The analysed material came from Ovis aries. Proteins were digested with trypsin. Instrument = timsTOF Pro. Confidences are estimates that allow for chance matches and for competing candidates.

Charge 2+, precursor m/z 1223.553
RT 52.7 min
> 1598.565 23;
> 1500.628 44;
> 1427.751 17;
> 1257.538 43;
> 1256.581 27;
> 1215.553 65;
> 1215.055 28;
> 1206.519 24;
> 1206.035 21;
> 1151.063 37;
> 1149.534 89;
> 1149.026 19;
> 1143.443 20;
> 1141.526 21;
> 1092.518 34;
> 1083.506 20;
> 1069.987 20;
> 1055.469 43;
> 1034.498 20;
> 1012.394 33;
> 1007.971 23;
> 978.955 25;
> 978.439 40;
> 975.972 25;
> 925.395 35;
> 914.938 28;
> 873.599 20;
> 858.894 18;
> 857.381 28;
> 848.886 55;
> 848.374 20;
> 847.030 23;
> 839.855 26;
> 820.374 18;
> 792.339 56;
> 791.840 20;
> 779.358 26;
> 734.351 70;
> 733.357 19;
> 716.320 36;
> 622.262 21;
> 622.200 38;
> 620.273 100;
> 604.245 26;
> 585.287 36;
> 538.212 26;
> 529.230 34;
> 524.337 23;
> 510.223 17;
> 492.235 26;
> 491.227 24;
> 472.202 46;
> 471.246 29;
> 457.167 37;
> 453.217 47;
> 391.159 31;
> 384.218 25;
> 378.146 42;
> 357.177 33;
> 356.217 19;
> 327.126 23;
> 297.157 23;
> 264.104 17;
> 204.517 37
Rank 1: (carb)-EENLSMHQMLDQTLLELNNM (0.30)
Observed mass: 2445.091 Da
Ion assignments:
> 1598.565 23 (unknown);
> 1500.628 44 (unknown);
> 1427.751 17 (unknown);
> 1257.538 43 (unknown);
> 1256.581 27 (unknown);
> 1215.553 65 (precursor-17^2 iso1);
> 1215.055 28 (precursor-17^2);
> 1206.519 24 (unknown);
> 1206.035 21 (unknown);
> 1151.063 37 (unknown);
> 1149.534 89 (unknown);
> 1149.026 19 (b19^2);
> 1143.443 20 (b9);
> 1141.526 21 (unknown);
> 1092.518 34 (unknown);
> 1083.506 20 (b18-17^2);
> 1069.987 20 (unknown);
> 1055.469 43 (unknown);
> 1034.498 20 (unknown);
> 1012.394 33 (unknown);
> 1007.971 23 (unknown);
> 978.955 25 (unknown);
> 978.439 40 (b16^2);
> 975.972 25 (unknown);
> 925.395 35 (unknown);
> 914.938 28 (unknown);
> 873.599 20 (unknown);
> 858.894 18 (unknown);
> 857.381 28 (b14^2);
> 848.886 55 (unknown);
> 848.374 20 (b14-18^2);
> 847.030 23 (unknown);
> 839.855 26 (unknown);
> 820.374 18 (unknown);
> 792.339 56 (b13-17^2);
> 791.840 20 (b13-18^2);
> 779.358 26 (unknown);
> 734.351 70 (unknown);
> 733.357 19 (y6);
> 716.320 36 (y6-17);
> 622.262 21 (unknown);
> 622.200 38 (unknown);
> 620.273 100 (y5);
> 604.245 26 (unknown);
> 585.287 36 (unknown);
> 538.212 26 (unknown);
> 529.230 34 (b4);
> 524.337 23 (unknown);
> 510.223 17 (unknown);
> 492.235 26 (unknown);
> 491.227 24 (y4);
> 472.202 46 (unknown);
> 471.246 29 (unknown);
> 457.167 37 (unknown);
> 453.217 47 (unknown);
> 391.159 31 (unknown);
> 384.218 25 (unknown);
> 378.146 42 (y3);
> 357.177 33 (int ENL);
> 356.217 19 (int LLE);
> 327.126 23 (unknown);
> 297.157 23 (unknown);
> 264.104 17 (y2);
> 204.517 37 (unknown)